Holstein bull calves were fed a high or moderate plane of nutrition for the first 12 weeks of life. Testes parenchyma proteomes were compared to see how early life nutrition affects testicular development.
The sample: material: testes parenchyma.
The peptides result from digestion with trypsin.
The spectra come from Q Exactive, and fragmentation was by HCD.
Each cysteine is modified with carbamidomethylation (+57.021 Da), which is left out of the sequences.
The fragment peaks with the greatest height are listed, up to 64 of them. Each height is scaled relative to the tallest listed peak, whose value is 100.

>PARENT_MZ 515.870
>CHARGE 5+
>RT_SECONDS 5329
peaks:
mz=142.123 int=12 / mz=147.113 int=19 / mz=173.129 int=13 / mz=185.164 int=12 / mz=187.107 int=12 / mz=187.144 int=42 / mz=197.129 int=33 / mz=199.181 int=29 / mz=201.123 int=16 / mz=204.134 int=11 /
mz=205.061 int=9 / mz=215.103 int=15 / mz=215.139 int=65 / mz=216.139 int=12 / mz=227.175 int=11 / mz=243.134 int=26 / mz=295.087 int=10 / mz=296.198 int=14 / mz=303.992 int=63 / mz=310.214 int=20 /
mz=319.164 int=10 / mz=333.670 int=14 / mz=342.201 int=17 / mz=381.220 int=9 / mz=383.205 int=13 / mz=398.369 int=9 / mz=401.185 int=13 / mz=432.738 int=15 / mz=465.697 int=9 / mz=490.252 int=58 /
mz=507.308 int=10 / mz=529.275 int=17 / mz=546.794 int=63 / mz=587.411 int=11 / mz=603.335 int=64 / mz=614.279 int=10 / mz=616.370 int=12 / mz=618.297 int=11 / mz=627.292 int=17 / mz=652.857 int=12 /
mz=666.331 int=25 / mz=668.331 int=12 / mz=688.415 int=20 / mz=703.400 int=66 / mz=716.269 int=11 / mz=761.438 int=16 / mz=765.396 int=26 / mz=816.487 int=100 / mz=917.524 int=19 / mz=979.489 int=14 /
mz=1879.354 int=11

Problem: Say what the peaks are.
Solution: 147.11 y1; 529.28 y5; 666.33 y6; 333.67 y6^2; 765.40 y7; 383.21 y7^2; 432.74 y8^2; 979.49 y9; 490.25 y9^2; 546.79 y10^2; 603.34 y11^2; 703.40 y13^2; 243.13 b2; 342.20 b3; 627.29 b12-H2O^2; 215.14 a2; 173.13 int TV-CO; 187.11 int VD-CO; 199.18 int LL-CO; 201.12 int TV; 215.10 int VD; 227.18 int LL; 216.14 a2 iso1

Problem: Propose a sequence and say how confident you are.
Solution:
1. ELVDTAHSM[+15.9949]GITVLLDVVHSHASK | 99%

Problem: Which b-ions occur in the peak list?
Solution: b2 and b3.